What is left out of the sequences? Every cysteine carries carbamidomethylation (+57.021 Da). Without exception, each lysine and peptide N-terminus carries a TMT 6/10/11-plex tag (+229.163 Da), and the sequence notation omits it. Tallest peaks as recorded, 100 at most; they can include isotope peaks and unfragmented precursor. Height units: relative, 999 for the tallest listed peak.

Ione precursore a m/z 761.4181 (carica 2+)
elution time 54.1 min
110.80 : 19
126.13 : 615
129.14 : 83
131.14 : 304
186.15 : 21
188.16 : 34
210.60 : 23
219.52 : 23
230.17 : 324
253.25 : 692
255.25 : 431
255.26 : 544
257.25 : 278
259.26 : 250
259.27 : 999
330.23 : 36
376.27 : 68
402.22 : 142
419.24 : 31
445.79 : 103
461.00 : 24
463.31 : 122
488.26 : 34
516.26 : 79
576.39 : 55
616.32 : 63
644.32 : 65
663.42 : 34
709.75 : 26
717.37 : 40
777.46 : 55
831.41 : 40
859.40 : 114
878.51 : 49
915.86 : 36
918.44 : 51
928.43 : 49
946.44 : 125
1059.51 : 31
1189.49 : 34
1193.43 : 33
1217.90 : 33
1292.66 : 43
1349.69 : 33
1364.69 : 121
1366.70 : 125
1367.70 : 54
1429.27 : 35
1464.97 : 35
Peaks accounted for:
376.27: y(1) +K
463.31: y(2) +S
576.39: y(3) +I
663.42: y(4) +S
777.46: y(5) +N
878.51: y(6) +T
402.22: b(2) +GD
516.26: b(3) +N
644.32: b(4) +Q
859.40: b(6) +TN
946.44: b(7) +S
1059.51: b(8) +I
928.43: b(7)-H2O
488.26: a(3)
616.32: a(4)
831.41: a(6)
918.44: a(7)
230.17: tag ion
126.13: tag reporter
129.14: tag reporter
131.14: tag reporter
Putative peptide: GDNQTNSISK
Probability: 0.99
Mods: only the fixed ones
Elemental formula: C57[13C]8H110N16[15N]2O23
Mass error: +1.1 ppm
Intensity explained: 38%
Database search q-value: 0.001
Source protein: Coronin (MGAL_10B069453, A0A8B6CM73)
Taxon: Mytilus galloprovincialis
Observed mass: 1520.822 Da
Residues the ladder does not order: G1-D2

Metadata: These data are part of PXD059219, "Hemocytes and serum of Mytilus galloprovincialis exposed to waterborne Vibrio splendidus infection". Material from Mytilus galloprovincialis was analysed. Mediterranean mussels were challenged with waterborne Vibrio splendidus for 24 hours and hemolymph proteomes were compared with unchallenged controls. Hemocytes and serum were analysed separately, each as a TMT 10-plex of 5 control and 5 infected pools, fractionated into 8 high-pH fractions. Conditions of this sample: run type: fraction series; material: hemocytes; tmt mix: 5 control and 5 Vibrio splendidus infected pools; fraction: high pH fraction 4. Cleaved with trypsin. MS used: LTQ Orbitrap Elite.